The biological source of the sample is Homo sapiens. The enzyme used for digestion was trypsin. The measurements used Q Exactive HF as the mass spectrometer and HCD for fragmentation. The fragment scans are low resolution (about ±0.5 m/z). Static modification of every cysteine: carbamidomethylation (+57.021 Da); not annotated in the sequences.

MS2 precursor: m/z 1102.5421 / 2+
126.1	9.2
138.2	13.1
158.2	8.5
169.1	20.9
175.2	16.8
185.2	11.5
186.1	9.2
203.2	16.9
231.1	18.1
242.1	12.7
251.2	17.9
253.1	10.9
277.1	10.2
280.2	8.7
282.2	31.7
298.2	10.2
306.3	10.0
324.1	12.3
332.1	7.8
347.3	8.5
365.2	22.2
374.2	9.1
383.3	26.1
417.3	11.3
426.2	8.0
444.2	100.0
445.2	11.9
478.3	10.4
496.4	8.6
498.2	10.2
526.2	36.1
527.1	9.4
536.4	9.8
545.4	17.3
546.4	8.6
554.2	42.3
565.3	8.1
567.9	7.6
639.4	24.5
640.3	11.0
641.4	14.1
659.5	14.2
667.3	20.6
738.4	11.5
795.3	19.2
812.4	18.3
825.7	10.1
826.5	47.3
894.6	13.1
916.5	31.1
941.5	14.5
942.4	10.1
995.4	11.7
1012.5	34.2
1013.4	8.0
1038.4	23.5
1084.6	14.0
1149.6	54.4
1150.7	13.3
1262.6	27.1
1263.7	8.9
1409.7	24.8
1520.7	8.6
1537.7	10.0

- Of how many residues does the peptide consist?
  Residues: 18.

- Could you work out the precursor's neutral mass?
  Neutral mass: 2203.070 Da; formula: (m/z − 1.00728) × 2.

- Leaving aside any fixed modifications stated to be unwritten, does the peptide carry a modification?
  No modifications to list.

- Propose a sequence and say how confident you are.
  MVADHLQFLHAECHNIIR - 99%

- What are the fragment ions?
  175.2 y1 | 203.2 a2 | 231.1 b2 | 383.3 y3-18 | 417.3 b4 | 526.2 a5 | 554.2 b5 | 639.4 a6 | 667.3 b6 | 795.3 b7 | 812.4 y6 | 894.6 y14^2+ | 941.5 y7 | 942.4 b8 | 995.4 y8-17 | 1012.5 y8 | 1013.4 y8 isotope | 1149.6 y9 | 1150.7 y9 isotope | 1262.6 y10 | 1263.7 b11 | 1409.7 y11 | 1520.7 y12-17 | 1537.7 y12

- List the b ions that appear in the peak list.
  b2, b4, b5, b6, b7, b8 and b11.